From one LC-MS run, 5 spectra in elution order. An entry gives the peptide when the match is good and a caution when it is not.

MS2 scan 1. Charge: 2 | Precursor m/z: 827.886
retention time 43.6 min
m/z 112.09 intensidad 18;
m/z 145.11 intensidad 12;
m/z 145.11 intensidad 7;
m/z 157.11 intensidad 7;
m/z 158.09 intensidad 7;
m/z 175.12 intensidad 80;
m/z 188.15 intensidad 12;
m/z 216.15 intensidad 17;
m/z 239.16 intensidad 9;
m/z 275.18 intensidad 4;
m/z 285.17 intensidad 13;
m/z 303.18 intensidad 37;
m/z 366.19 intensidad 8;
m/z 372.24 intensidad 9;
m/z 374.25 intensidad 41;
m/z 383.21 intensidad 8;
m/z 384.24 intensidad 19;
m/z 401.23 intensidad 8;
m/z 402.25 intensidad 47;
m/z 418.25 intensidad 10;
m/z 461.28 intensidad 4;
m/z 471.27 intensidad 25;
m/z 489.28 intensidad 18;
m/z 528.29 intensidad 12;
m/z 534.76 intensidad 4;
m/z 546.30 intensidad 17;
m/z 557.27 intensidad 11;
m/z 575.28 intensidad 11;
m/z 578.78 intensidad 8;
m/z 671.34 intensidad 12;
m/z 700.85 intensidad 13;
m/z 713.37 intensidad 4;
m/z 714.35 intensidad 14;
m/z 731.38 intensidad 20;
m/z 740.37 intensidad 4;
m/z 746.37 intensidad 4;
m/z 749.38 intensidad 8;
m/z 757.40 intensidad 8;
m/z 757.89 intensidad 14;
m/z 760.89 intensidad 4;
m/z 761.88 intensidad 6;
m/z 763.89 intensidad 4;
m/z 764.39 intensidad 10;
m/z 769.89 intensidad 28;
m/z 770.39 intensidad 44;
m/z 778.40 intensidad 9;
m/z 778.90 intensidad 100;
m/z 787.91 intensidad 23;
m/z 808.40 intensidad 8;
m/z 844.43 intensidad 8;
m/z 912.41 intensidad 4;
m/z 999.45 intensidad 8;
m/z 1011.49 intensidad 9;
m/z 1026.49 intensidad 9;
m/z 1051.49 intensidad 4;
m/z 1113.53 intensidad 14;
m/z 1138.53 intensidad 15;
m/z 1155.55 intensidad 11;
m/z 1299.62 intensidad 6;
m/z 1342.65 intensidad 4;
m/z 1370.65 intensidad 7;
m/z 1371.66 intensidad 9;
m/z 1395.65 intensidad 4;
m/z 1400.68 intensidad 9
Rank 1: (itraq4)-ASVSGPNS(ph)PSESRR, confident
Ion assignments:
m/z 112.09 intensidad 18 immonium R-NH3;
m/z 145.11 intensidad 12 intact tag;
m/z 145.11 intensidad 7 none;
m/z 157.11 intensidad 7 y1-H2O;
m/z 158.09 intensidad 7 y1-NH3;
m/z 175.12 intensidad 80 y1;
m/z 188.15 intensidad 12 a1;
m/z 216.15 intensidad 17 b1;
m/z 239.16 intensidad 9 none;
m/z 275.18 intensidad 4 a2;
m/z 285.17 intensidad 13 b2-H2O;
m/z 303.18 intensidad 37 b2;
m/z 366.19 intensidad 8 none;
m/z 372.24 intensidad 9 none;
m/z 374.25 intensidad 41 a3;
m/z 383.21 intensidad 8 none;
m/z 384.24 intensidad 19 b3-H2O;
m/z 401.23 intensidad 8 y3-NH3;
m/z 402.25 intensidad 47 b3;
m/z 418.25 intensidad 10 y3;
m/z 461.28 intensidad 4 a4;
m/z 471.27 intensidad 25 b4-H2O;
m/z 489.28 intensidad 18 b4;
m/z 528.29 intensidad 12 b5-H2O;
m/z 534.76 intensidad 4 y10-H3PO4++;
m/z 546.30 intensidad 17 b5;
m/z 557.27 intensidad 11 internal PSESR;
m/z 575.28 intensidad 11 none;
m/z 578.78 intensidad 8 none;
m/z 671.34 intensidad 12 none;
m/z 700.85 intensidad 13 none;
m/z 713.37 intensidad 4 y6-H2O;
m/z 714.35 intensidad 14 y6-NH3;
m/z 731.38 intensidad 20 y6;
m/z 740.37 intensidad 4 b7-NH3;
m/z 746.37 intensidad 4 none;
m/z 749.38 intensidad 8 none;
m/z 757.40 intensidad 8 b7;
m/z 757.89 intensidad 14 none;
m/z 760.89 intensidad 4 none;
m/z 761.88 intensidad 6 none;
m/z 763.89 intensidad 4 none;
m/z 764.39 intensidad 10 none;
m/z 769.89 intensidad 28 none;
m/z 770.39 intensidad 44 none;
m/z 778.40 intensidad 9 none;
m/z 778.90 intensidad 100 precursor-H3PO4++;
m/z 787.91 intensidad 23 none;
m/z 808.40 intensidad 8 none;
m/z 844.43 intensidad 8 none;
m/z 912.41 intensidad 4 none;
m/z 999.45 intensidad 8 none;
m/z 1011.49 intensidad 9 y9-H3PO4;
m/z 1026.49 intensidad 9 none;
m/z 1051.49 intensidad 4 none;
m/z 1113.53 intensidad 14 none;
m/z 1138.53 intensidad 15 none;
m/z 1155.55 intensidad 11 y11-H3PO4;
m/z 1299.62 intensidad 6 none;
m/z 1342.65 intensidad 4 none;
m/z 1370.65 intensidad 7 none;
m/z 1371.66 intensidad 9 none;
m/z 1395.65 intensidad 4 none;
m/z 1400.68 intensidad 9 none

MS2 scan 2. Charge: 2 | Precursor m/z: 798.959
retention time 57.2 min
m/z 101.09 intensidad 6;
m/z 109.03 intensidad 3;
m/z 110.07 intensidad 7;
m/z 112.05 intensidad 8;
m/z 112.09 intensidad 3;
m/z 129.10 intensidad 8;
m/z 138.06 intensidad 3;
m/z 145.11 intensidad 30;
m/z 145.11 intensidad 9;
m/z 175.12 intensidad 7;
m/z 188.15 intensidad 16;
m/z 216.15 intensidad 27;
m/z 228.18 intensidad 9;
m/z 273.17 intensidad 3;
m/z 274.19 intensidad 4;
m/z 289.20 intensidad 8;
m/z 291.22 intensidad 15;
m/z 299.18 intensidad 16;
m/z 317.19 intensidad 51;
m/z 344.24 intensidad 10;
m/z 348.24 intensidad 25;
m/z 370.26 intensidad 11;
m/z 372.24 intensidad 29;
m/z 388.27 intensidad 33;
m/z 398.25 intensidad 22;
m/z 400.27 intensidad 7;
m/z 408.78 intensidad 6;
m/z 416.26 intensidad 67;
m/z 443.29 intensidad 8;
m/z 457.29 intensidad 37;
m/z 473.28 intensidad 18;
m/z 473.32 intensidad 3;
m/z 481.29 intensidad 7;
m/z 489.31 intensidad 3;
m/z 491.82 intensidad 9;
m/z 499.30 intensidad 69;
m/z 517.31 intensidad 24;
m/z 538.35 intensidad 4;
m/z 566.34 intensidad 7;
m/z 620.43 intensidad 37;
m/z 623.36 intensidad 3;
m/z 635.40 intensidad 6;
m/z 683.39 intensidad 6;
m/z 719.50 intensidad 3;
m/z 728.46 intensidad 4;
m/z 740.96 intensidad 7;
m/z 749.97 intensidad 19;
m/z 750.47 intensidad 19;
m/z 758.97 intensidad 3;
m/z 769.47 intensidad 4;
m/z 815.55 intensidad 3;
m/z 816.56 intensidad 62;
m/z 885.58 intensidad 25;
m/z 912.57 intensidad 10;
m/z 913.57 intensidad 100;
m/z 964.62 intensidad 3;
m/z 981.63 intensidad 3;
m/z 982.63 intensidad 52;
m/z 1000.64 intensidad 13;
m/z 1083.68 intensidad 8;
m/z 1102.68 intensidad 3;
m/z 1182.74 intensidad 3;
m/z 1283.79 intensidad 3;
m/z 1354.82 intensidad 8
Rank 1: (itraq4)-ATVTPS(ph)PVK(itraq4)GK(itraq4), confident
Ion assignments:
m/z 101.09 intensidad 6 none;
m/z 109.03 intensidad 3 none;
m/z 110.07 intensidad 7 none;
m/z 112.05 intensidad 8 none;
m/z 112.09 intensidad 3 none;
m/z 129.10 intensidad 8 none;
m/z 138.06 intensidad 3 none;
m/z 145.11 intensidad 30 intact tag;
m/z 145.11 intensidad 9 none;
m/z 175.12 intensidad 7 none;
m/z 188.15 intensidad 16 a1;
m/z 216.15 intensidad 27 b1;
m/z 228.18 intensidad 9 none;
m/z 273.17 intensidad 3 none;
m/z 274.19 intensidad 4 y1-NH3;
m/z 289.20 intensidad 8 a2;
m/z 291.22 intensidad 15 y1;
m/z 299.18 intensidad 16 b2-H2O;
m/z 317.19 intensidad 51 b2;
m/z 344.24 intensidad 10 none;
m/z 348.24 intensidad 25 y2;
m/z 370.26 intensidad 11 none;
m/z 372.24 intensidad 29 none;
m/z 388.27 intensidad 33 a3;
m/z 398.25 intensidad 22 b3-H2O;
m/z 400.27 intensidad 7 y5-NH3++;
m/z 408.78 intensidad 6 y5++;
m/z 416.26 intensidad 67 b3;
m/z 443.29 intensidad 8 y6-H3PO4++;
m/z 457.29 intensidad 37 none;
m/z 473.28 intensidad 18 none;
m/z 473.32 intensidad 3 none;
m/z 481.29 intensidad 7 none;
m/z 489.31 intensidad 3 a4;
m/z 491.82 intensidad 9 y7-H3PO4++;
m/z 499.30 intensidad 69 b4-H2O;
m/z 517.31 intensidad 24 b4;
m/z 538.35 intensidad 4 none;
m/z 566.34 intensidad 7 none;
m/z 620.43 intensidad 37 y3;
m/z 623.36 intensidad 3 none;
m/z 635.40 intensidad 6 none;
m/z 683.39 intensidad 6 b6-H3PO4;
m/z 719.50 intensidad 3 y4;
m/z 728.46 intensidad 4 none;
m/z 740.96 intensidad 7 none;
m/z 749.97 intensidad 19 precursor-H3PO4++;
m/z 750.47 intensidad 19 precursor-H3PO4++ M+1;
m/z 758.97 intensidad 3 none;
m/z 769.47 intensidad 4 none;
m/z 815.55 intensidad 3 none;
m/z 816.56 intensidad 62 y5;
m/z 885.58 intensidad 25 y6-H3PO4;
m/z 912.57 intensidad 10 none;
m/z 913.57 intensidad 100 none;
m/z 964.62 intensidad 3 none;
m/z 981.63 intensidad 3 none;
m/z 982.63 intensidad 52 y7-H3PO4;
m/z 1000.64 intensidad 13 none;
m/z 1083.68 intensidad 8 y8-H3PO4;
m/z 1102.68 intensidad 3 none;
m/z 1182.74 intensidad 3 y9-H3PO4;
m/z 1283.79 intensidad 3 y10-H3PO4;
m/z 1354.82 intensidad 8 none

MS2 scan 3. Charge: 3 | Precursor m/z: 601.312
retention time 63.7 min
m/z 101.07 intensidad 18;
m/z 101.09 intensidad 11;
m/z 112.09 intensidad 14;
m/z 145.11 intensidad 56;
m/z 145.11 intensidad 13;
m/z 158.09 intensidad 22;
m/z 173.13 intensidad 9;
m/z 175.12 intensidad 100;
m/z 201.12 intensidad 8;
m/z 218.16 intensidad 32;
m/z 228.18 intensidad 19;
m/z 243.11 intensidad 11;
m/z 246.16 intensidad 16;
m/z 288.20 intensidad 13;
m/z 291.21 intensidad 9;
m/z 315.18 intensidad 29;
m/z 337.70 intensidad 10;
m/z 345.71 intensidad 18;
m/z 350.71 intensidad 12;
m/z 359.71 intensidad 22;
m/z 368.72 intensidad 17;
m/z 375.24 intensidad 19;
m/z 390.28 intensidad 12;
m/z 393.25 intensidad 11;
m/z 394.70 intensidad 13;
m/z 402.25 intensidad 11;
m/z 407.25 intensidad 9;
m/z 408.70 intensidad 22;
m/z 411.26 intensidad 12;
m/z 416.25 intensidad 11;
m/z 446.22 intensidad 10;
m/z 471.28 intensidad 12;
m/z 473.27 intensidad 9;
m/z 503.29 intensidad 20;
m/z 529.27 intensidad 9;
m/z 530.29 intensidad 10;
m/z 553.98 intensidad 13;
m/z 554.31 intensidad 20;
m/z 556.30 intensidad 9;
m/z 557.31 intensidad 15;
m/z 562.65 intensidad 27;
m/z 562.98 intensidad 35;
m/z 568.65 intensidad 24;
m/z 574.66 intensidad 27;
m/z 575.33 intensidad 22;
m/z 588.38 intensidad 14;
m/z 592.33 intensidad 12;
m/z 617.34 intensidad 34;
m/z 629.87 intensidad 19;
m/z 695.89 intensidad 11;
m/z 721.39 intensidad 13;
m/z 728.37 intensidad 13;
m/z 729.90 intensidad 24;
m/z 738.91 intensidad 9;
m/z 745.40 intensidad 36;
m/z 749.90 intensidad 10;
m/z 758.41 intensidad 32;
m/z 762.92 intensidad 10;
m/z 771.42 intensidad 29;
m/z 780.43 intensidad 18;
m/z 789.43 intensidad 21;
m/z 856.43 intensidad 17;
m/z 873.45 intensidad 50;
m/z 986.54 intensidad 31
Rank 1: (itraq4)-TS(ph)MK(itraq4)IQQNQSIR, leaning / (itraq4)-T(ph)SMK(itraq4)IQQNQSIR, doubtful
Positional isomers that this scan does not fully resolve.
Ion assignments under the best match:
m/z 101.07 intensidad 18 immonium Q;
m/z 101.09 intensidad 11 none;
m/z 112.09 intensidad 14 immonium R-NH3;
m/z 145.11 intensidad 56 intact tag;
m/z 145.11 intensidad 13 none;
m/z 158.09 intensidad 22 y1-NH3;
m/z 173.13 intensidad 9 internal SI-CO;
m/z 175.12 intensidad 100 y1;
m/z 201.12 intensidad 8 internal SI;
m/z 218.16 intensidad 32 a1;
m/z 228.18 intensidad 19 none;
m/z 243.11 intensidad 11 internal QN;
m/z 246.16 intensidad 16 b1;
m/z 288.20 intensidad 13 y2;
m/z 291.21 intensidad 9 none;
m/z 315.18 intensidad 29 b2-H3PO4;
m/z 337.70 intensidad 10 none;
m/z 345.71 intensidad 18 none;
m/z 350.71 intensidad 12 none;
m/z 359.71 intensidad 22 b4-H3PO4++;
m/z 368.72 intensidad 17 none;
m/z 375.24 intensidad 19 y3;
m/z 390.28 intensidad 12 none;
m/z 393.25 intensidad 11 none;
m/z 394.70 intensidad 13 none;
m/z 402.25 intensidad 11 none;
m/z 407.25 intensidad 9 none;
m/z 408.70 intensidad 22 b4++;
m/z 411.26 intensidad 12 none;
m/z 416.25 intensidad 11 b5-H3PO4++;
m/z 446.22 intensidad 10 b3-H3PO4;
m/z 471.28 intensidad 12 none;
m/z 473.27 intensidad 9 none;
m/z 503.29 intensidad 20 y4;
m/z 529.27 intensidad 9 b6++;
m/z 530.29 intensidad 10 none;
m/z 553.98 intensidad 13 none;
m/z 554.31 intensidad 20 none;
m/z 556.30 intensidad 9 none;
m/z 557.31 intensidad 15 none;
m/z 562.65 intensidad 27 none;
m/z 562.98 intensidad 35 none;
m/z 568.65 intensidad 24 precursor-H3PO4+++;
m/z 574.66 intensidad 27 none;
m/z 575.33 intensidad 22 none;
m/z 588.38 intensidad 14 none;
m/z 592.33 intensidad 12 none;
m/z 617.34 intensidad 34 y5;
m/z 629.87 intensidad 19 y9++;
m/z 695.89 intensidad 11 none;
m/z 721.39 intensidad 13 none;
m/z 728.37 intensidad 13 y6-NH3;
m/z 729.90 intensidad 24 y11-H3PO4++;
m/z 738.91 intensidad 9 none;
m/z 745.40 intensidad 36 y6;
m/z 749.90 intensidad 10 none;
m/z 758.41 intensidad 32 none;
m/z 762.92 intensidad 10 none;
m/z 771.42 intensidad 29 none;
m/z 780.43 intensidad 18 none;
m/z 789.43 intensidad 21 none;
m/z 856.43 intensidad 17 y7-NH3;
m/z 873.45 intensidad 50 y7;
m/z 986.54 intensidad 31 y8

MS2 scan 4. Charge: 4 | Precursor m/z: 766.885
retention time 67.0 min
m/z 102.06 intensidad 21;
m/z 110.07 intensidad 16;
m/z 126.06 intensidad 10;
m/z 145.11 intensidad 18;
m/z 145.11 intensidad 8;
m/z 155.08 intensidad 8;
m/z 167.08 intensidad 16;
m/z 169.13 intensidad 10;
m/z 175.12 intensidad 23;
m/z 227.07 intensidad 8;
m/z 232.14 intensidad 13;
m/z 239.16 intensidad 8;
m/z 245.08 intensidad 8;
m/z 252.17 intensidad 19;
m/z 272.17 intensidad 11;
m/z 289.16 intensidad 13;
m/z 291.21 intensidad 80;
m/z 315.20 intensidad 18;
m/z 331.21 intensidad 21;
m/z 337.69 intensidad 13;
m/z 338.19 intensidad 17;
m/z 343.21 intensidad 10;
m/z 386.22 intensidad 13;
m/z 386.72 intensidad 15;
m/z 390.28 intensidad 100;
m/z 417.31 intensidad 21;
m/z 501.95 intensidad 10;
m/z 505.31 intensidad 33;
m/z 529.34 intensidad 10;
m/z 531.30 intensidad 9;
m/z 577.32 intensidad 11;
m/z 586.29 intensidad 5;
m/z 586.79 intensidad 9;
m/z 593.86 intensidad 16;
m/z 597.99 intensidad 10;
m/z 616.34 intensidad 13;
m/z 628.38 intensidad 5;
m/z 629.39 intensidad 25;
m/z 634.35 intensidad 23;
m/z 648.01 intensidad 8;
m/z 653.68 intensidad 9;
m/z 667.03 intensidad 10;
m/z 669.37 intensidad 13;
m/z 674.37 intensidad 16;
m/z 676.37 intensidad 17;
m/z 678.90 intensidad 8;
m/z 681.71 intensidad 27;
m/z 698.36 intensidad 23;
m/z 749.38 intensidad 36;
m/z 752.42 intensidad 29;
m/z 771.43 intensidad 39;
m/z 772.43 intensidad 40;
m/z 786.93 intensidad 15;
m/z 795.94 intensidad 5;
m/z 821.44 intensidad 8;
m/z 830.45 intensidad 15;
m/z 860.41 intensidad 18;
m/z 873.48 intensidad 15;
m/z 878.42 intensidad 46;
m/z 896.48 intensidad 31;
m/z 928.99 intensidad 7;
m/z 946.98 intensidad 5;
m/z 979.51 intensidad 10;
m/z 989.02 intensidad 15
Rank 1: (itraq4)-K(itraq4)PDGVK(itraq4)ESTESSNTT(ph)IEDEDVK(itraq4), doubtful / (itraq4)-K(itraq4)PDGVK(itraq4)ES(ph)TESSNTTIEDEDVK(itraq4), doubtful / (itraq4)-K(itraq4)PDGVK(itraq4)ESTESSNT(ph)TIEDEDVK(itraq4), doubtful / (itraq4)-K(itraq4)PDGVK(itraq4)ESTESS(ph)NTTIEDEDVK(itraq4), doubtful
Positional isomers that this scan does not fully resolve.
Ion assignments under the best match:
m/z 102.06 intensidad 21 immonium E;
m/z 110.07 intensidad 16 none;
m/z 126.06 intensidad 10 none;
m/z 145.11 intensidad 18 intact tag;
m/z 145.11 intensidad 8 none;
m/z 155.08 intensidad 8 none;
m/z 167.08 intensidad 16 none;
m/z 169.13 intensidad 10 none;
m/z 175.12 intensidad 23 none;
m/z 227.07 intensidad 8 internal ED-H2O;
m/z 232.14 intensidad 13 none;
m/z 239.16 intensidad 8 none;
m/z 245.08 intensidad 8 internal ED;
m/z 252.17 intensidad 19 none;
m/z 272.17 intensidad 11 none;
m/z 289.16 intensidad 13 none;
m/z 291.21 intensidad 80 y1;
m/z 315.20 intensidad 18 b3++;
m/z 331.21 intensidad 21 none;
m/z 337.69 intensidad 13 none;
m/z 338.19 intensidad 17 none;
m/z 343.21 intensidad 10 none;
m/z 386.22 intensidad 13 none;
m/z 386.72 intensidad 15 none;
m/z 390.28 intensidad 100 y2;
m/z 417.31 intensidad 21 b1;
m/z 501.95 intensidad 10 b10+++;
m/z 505.31 intensidad 33 y3;
m/z 529.34 intensidad 10 b6++;
m/z 531.30 intensidad 9 none;
m/z 577.32 intensidad 11 none;
m/z 586.29 intensidad 5 none;
m/z 586.79 intensidad 9 none;
m/z 593.86 intensidad 16 b7++;
m/z 597.99 intensidad 10 b13+++;
m/z 616.34 intensidad 13 y4-H2O;
m/z 628.38 intensidad 5 b8-H2O++;
m/z 629.39 intensidad 25 b3;
m/z 634.35 intensidad 23 y4;
m/z 648.01 intensidad 8 none;
m/z 653.68 intensidad 9 none;
m/z 667.03 intensidad 10 none;
m/z 669.37 intensidad 13 none;
m/z 674.37 intensidad 16 none;
m/z 676.37 intensidad 17 none;
m/z 678.90 intensidad 8 b9-H2O++;
m/z 681.71 intensidad 27 none;
m/z 698.36 intensidad 23 none;
m/z 749.38 intensidad 36 y5;
m/z 752.42 intensidad 29 b10++;
m/z 771.43 intensidad 39 none;
m/z 772.43 intensidad 40 none;
m/z 786.93 intensidad 15 b11-H2O++;
m/z 795.94 intensidad 5 b11++;
m/z 821.44 intensidad 8 none;
m/z 830.45 intensidad 15 b12-H2O++;
m/z 860.41 intensidad 18 y6-H2O;
m/z 873.48 intensidad 15 none;
m/z 878.42 intensidad 46 y6;
m/z 896.48 intensidad 31 b13++;
m/z 928.99 intensidad 7 none;
m/z 946.98 intensidad 5 none;
m/z 979.51 intensidad 10 none;
m/z 989.02 intensidad 15 none

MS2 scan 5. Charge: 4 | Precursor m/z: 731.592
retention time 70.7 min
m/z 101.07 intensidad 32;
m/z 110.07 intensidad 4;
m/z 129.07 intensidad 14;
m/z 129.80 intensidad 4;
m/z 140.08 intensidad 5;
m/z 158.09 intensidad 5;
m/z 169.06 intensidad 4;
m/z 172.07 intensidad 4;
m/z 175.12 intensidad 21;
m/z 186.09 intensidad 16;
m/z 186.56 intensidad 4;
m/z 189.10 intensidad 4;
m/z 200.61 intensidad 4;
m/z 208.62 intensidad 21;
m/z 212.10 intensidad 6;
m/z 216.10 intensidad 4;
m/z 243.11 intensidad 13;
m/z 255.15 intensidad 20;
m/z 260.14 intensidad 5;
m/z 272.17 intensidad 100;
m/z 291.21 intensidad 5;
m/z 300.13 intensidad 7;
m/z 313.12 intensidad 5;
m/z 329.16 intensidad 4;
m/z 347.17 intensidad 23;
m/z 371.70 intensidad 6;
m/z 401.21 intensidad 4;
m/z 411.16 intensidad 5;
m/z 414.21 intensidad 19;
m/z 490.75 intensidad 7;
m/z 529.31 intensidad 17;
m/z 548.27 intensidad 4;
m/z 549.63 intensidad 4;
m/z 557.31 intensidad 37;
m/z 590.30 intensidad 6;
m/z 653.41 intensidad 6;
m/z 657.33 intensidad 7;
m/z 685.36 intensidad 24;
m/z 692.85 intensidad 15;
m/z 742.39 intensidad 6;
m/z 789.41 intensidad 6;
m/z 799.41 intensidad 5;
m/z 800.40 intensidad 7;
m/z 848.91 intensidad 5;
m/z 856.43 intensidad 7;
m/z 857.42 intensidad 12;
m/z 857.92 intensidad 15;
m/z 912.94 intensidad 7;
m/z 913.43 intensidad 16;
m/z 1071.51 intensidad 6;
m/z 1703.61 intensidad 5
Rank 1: (itraq4)-DSPLQGGGQQNSQAGQRNS(ph)TSSIEPR, fairly confident
Ion assignments:
m/z 101.07 intensidad 32 immonium Q;
m/z 110.07 intensidad 4 none;
m/z 129.07 intensidad 14 internal AG;
m/z 129.80 intensidad 4 none;
m/z 140.08 intensidad 5 none;
m/z 158.09 intensidad 5 y1-NH3;
m/z 169.06 intensidad 4 none;
m/z 172.07 intensidad 4 internal GGG;
m/z 175.12 intensidad 21 y1;
m/z 186.09 intensidad 16 internal QG;
m/z 186.56 intensidad 4 none;
m/z 189.10 intensidad 4 none;
m/z 200.61 intensidad 4 none;
m/z 208.62 intensidad 21 none;
m/z 212.10 intensidad 6 none;
m/z 216.10 intensidad 4 internal SQ;
m/z 243.11 intensidad 13 internal QN;
m/z 255.15 intensidad 20 y2-NH3;
m/z 260.14 intensidad 5 b1;
m/z 272.17 intensidad 100 y2;
m/z 291.21 intensidad 5 none;
m/z 300.13 intensidad 7 internal QGGG;
m/z 313.12 intensidad 5 none;
m/z 329.16 intensidad 4 b2-H2O;
m/z 347.17 intensidad 23 b2;
m/z 371.70 intensidad 6 none;
m/z 401.21 intensidad 4 y3;
m/z 411.16 intensidad 5 none;
m/z 414.21 intensidad 19 none;
m/z 490.75 intensidad 7 none;
m/z 529.31 intensidad 17 a4;
m/z 548.27 intensidad 4 none;
m/z 549.63 intensidad 4 none;
m/z 557.31 intensidad 37 b4;
m/z 590.30 intensidad 6 none;
m/z 653.41 intensidad 6 none;
m/z 657.33 intensidad 7 y12-H3PO4++;
m/z 685.36 intensidad 24 b5;
m/z 692.85 intensidad 15 y13-H3PO4++;
m/z 742.39 intensidad 6 b6;
m/z 789.41 intensidad 6 y7;
m/z 799.41 intensidad 5 b7;
m/z 800.40 intensidad 7 y15-H3PO4++;
m/z 848.91 intensidad 5 none;
m/z 856.43 intensidad 7 b8;
m/z 857.42 intensidad 12 y16-H3PO4++;
m/z 857.92 intensidad 15 y16-H3PO4++ M+1;
m/z 912.94 intensidad 7 none;
m/z 913.43 intensidad 16 none;
m/z 1071.51 intensidad 6 none;
m/z 1703.61 intensidad 5 none

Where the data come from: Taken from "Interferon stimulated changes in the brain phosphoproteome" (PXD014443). Origin (species): Mus musculus. Recorded for this sample: material: primary astrocytes; extract: singly phosphorylated peptides; fraction: 2. Peptides were generated by digestion with trypsin. Run on Q Exactive.